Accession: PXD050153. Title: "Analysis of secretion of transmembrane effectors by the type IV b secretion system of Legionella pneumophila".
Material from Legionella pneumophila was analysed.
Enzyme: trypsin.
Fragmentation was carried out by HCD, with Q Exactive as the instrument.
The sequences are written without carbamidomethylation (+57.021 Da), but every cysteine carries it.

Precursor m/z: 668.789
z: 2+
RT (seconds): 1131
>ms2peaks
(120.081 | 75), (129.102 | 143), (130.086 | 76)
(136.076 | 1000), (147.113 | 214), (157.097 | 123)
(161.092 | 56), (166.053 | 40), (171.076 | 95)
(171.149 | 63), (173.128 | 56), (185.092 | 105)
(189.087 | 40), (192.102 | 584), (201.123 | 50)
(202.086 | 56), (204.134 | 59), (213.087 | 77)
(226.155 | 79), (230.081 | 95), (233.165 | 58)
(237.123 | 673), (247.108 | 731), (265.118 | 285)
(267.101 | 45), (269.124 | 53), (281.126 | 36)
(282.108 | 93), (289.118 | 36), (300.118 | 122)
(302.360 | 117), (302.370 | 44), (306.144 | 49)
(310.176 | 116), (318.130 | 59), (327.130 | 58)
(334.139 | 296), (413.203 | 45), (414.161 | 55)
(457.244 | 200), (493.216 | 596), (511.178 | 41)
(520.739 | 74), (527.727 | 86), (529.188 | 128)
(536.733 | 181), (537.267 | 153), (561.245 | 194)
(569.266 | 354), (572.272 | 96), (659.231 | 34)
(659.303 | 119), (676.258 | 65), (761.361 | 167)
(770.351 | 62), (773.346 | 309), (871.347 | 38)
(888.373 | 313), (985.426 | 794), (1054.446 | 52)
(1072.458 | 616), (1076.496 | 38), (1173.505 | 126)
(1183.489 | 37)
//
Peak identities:
120.081	imm. F
129.102	y1-H2O
130.086	y1-NH3
136.076	imm. Y
147.113	y1
157.097	SP-CO internal
161.092	TS-CO internal
171.076	TS-H2O internal
185.092	SP internal
189.087	TS internal
213.087	PD internal
237.123	a2
247.108	b2-H2O
265.118	b2
282.108	SPD-H2O internal
300.118	SPD internal
310.176	y2
327.130	PDN internal
334.139	b3-H2O
414.161	SPDN internal
457.244	y3
493.216	y8++
527.727	y9-H2O++
529.188	PDNSD internal
536.733	y9++
572.272	y4
659.303	y5
676.258	PDNSDF internal
773.346	y6
871.347	y7-NH3
888.373	y7
985.426	y8
1054.446	y9-H2O
1072.458	y9
1173.505	y10
Best hit: YTSPDNSDFYK
Confidence: very strong
Modified residues: none
Elemental formula: C60H81N13O22
Theoretical neutral mass: 1335.5619 Da
Backbone bonds with an ion: 10 of 10
Precursor neutral mass: 1335.563 Da
Residues whose order the peaks leave open: none